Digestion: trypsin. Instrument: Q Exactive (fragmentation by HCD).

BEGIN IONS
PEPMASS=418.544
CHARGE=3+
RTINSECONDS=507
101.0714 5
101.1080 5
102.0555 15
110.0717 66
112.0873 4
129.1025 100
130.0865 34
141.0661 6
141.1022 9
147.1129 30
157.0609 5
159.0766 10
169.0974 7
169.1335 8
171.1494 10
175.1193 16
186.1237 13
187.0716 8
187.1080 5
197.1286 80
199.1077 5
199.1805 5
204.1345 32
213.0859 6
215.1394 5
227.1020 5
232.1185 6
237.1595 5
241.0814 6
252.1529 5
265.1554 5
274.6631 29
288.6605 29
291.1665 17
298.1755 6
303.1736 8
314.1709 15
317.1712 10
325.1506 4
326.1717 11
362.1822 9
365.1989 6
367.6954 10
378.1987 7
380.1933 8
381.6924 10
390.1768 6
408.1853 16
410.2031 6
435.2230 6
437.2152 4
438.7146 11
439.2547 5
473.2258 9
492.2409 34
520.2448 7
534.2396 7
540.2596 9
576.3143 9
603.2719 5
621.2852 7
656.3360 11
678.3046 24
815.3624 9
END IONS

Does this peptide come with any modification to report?
No modification to report.

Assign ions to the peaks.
{"175.12": "y1", "325.15": "y5^2", "381.69": "y6^2", "438.71": "y7^2", "520.24": "y8^2", "215.14": "b2", "378.20": "b3", "492.24": "b4", "197.13": "b2-18", "102.06": "immonium E", "112.09": "immonium R-17"}

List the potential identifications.
TIYNLVDMER [0.90]

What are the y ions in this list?
y1, y5, y6, y7 and y8.